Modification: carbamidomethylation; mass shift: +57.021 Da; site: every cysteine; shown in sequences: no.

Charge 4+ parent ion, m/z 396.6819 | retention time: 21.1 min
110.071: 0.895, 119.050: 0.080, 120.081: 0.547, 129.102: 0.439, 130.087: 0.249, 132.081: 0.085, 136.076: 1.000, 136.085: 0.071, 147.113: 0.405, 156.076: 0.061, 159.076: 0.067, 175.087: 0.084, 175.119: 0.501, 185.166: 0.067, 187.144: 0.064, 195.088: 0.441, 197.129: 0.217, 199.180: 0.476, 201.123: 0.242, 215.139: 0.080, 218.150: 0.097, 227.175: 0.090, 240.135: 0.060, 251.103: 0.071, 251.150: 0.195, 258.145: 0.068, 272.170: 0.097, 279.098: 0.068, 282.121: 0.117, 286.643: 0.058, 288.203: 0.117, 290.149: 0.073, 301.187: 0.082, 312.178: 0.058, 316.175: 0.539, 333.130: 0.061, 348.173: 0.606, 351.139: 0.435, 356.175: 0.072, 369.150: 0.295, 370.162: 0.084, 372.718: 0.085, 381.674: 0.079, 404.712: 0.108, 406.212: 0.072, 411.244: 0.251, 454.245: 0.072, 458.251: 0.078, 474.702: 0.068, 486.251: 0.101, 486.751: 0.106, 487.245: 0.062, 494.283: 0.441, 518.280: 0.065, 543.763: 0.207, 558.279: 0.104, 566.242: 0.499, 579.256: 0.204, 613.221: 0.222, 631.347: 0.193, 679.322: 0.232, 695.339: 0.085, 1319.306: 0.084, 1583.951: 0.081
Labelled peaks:
imm H: 110.071
imm Y: 136.076
y1: 175.119
b2: 195.088
int. DY-CO: 251.103
int. LH: 251.150
int. DY: 279.098
b3: 282.121
y2: 312.178
y5-CH4SO^2+: 316.175
y5^2+: 348.173
b4-H2O: 351.139
b4: 369.150
y6-CH4SO^2+: 372.718
y6^2+: 404.712
y3: 411.244
y7-CH4SO^2+: 454.245
y7^2+: 486.251
y7^2+ isotope: 486.751
y4-CH4SO: 494.283
y8^2+: 543.763
y4: 558.279
b6: 613.221
y5: 695.339
Match: HGSSEDYLHM(+15.99)VHR, 0.99
Modified residues: oxidation on M10 | Bond coverage: 11 of 12 | Source protein: Nipped-B-like protein (NIPBL, Q6KC79) | Protein positions: 241-253 | Precursor neutral mass: 1582.698 Da

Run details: Source organism: Homo sapiens. Conditions of this sample: strain: LoVo. Digestion protease: trypsin. The spectra were recorded with HCD fragmentation.